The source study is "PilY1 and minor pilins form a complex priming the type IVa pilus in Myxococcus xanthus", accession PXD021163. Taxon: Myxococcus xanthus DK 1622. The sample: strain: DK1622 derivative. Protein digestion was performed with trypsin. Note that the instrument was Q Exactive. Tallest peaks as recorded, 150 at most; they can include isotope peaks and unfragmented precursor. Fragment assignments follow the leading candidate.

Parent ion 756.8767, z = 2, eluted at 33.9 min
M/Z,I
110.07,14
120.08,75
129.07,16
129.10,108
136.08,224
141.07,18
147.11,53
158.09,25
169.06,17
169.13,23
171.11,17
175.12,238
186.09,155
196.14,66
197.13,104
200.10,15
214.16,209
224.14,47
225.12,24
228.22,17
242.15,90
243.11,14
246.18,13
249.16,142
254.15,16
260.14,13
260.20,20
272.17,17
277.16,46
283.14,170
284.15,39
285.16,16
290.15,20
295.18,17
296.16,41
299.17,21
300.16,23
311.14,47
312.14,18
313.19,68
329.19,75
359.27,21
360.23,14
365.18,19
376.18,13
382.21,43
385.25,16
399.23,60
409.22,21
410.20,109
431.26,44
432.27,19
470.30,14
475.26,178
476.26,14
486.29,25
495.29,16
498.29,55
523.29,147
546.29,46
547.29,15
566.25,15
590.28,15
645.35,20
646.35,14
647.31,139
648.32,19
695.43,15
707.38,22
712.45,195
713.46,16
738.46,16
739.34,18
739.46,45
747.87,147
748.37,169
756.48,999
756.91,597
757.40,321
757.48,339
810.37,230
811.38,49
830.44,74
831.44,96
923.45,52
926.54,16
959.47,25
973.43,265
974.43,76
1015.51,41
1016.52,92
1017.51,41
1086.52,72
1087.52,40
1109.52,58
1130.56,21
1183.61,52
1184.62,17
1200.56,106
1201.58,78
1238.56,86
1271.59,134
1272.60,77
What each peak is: {"175.12": "y(1) +R", "290.15": "y(2) +D", "475.26": "y(4) +GK", "590.28": "y(5) +D", "647.31": "y(6) +G", "810.37": "y(7) +Y", "973.43": "y(8) +Y", "1086.52": "y(9) +L", "1200.56": "y(10) +N", "1271.59": "y(11) +A", "242.15": "b(2) +QL", "313.19": "b(3) +A", "923.45": "b(8)", "158.09": "y(1)-NH3", "224.14": "b(2)-H2O", "225.12": "b(2)-NH3", "295.18": "b(3)-H2O", "296.16": "b(3)-NH3", "409.22": "b(4)-H2O", "410.20": "b(4)-NH3", "523.29": "b(5)-NH3", "214.16": "a(2)", "747.87": "parent-H2O++", "748.37": "parent-NH3++", "186.09": "internal AN", "249.16": "internal LY-CO", "277.16": "internal LY", "299.17": "internal LAN", "136.08": "imm Y", "811.38": "y(7) isotope", "974.43": "y(8) isotope", "1087.52": "y(9) isotope", "1272.60": "y(11) isotope"}
Plausible peptides: {"QLANLYYGDGKDR": "99%"}
Molecular formula: C66H101N19O22
Calculated mass: 1511.7369 Da
Observed mass: 1511.739 Da
Residues the ladder does not order: Q1-L2, G10-K11